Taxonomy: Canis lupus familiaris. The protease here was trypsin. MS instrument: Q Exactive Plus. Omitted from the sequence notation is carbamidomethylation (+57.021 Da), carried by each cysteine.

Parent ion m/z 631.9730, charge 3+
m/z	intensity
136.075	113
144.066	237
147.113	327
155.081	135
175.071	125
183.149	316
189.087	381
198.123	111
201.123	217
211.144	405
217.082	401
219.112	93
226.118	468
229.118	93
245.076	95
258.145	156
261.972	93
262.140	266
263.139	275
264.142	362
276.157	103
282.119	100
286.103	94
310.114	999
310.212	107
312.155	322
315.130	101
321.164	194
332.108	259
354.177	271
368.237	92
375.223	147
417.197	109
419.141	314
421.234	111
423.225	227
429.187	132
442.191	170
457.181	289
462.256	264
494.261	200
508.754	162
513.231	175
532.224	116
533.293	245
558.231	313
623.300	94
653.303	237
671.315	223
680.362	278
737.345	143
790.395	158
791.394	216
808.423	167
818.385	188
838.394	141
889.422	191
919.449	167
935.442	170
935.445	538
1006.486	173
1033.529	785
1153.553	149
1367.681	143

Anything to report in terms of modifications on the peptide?
No, there is none to report.

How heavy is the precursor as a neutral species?
Neutral mass = 3 × (m/z − 1.00728) = 1892.897 Da.

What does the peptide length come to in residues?
Length: 17 residues.

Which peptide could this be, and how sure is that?
  DTISSEDLPQQFASLDK - 99%

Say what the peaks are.
y1 at 147.11, a2 at 189.09, b2 at 217.08, y5-H2O++ at 258.15, y2 at 262.14, b3-H2O at 312.16, internal SED at 332.11, internal PQQ at 354.18, y3 at 375.22, b4 at 417.20, internal SSED at 419.14, y4 at 462.26, y9-NH3++ at 508.75, y5 at 533.29, y6 at 680.36, y7-NH3 at 791.39, y7 at 808.42, y8-NH3 at 919.45, y9 at 1033.53

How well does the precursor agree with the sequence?
Using the theoretical m/z of 631.9741, one obtains an error of -1.7 ppm.